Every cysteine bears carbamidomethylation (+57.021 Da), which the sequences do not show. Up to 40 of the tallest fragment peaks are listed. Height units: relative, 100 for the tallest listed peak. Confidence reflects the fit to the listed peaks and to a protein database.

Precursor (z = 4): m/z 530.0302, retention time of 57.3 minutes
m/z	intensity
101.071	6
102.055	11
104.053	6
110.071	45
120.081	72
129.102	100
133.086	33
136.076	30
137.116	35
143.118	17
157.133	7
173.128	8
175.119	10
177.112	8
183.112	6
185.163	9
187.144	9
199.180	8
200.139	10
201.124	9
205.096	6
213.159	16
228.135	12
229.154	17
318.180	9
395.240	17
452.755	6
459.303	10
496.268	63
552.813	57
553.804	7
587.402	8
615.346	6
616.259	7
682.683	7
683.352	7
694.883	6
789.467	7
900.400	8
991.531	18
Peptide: AN[Deamidated]GDKEIGNIISDAMKKVGR (secure)
PTMs: deamidation on N2
Molecular formula: C88H153N27O31S
Monoisotopic mass: 2116.0947 Da
Intensity explained: 33%
Backbone bonds with an ion: 11 of 19
From protein: 60 kDa heat shock protein, mitochondrial (HSPD1, P10809)
Residues: 176-195
Protein's organism: Homo sapiens
Residues the ladder does not order: N2-E6, G8-N9, A14-M15, K17-G19
Ions assigned: 175.119 -> y1+; 459.303 -> y4+; 587.402 -> y5+; 789.467 -> y7+; 395.240 -> y7++; 452.755 -> y8++; 991.531 -> y9+; 496.268 -> y9++; 552.813 -> y10++; 694.883 -> y13++; 682.683 -> y19+++; 616.259 -> b6+; 900.400 -> b9+; 102.055 -> E immonium; 104.053 -> M immonium

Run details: Sample organism: Homo sapiens. Sample conditions: material: cell lysate; method: SILAC, Q Exactive; silac pair: MCF-10A vs MCF-7. MS2 fragmentation method: HCD.